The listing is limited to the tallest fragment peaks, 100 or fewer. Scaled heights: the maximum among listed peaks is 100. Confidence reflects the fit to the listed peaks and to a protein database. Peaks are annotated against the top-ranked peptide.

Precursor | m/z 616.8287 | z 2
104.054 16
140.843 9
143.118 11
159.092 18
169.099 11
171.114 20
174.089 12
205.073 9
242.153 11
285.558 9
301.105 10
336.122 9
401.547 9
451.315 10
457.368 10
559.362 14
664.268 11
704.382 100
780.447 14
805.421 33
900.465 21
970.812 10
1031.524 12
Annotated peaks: 704.382 -> y7+; 805.421 -> y8+ +T; 171.114 -> b2+ +VA; 242.153 -> b3+ +A; 143.118 -> a2+; 169.099 -> internal PA; 159.092 -> immonium W
Match: VAAWTPGPASNR[+6.0201]
Chance of being right: 85%
Modifications: a heavy SILAC label on R12
Formula: C48[13C]6H83N17O16
Mass error: +1.9 ppm
Intensity explained: 53%
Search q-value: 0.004
Protein: Tonsoku-like protein (TONSL, Q96HA7)
Position in protein: 769-780
Taxon: Homo sapiens
Neutral mass: 1231.643 Da
Residues the ladder does not order: V1-A2, P6-R12

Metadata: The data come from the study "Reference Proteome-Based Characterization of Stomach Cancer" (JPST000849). The sample was obtained from Homo sapiens. Digestion: trypsin. Mass spectrometer: Q Exactive. Fragmentation method: HCD.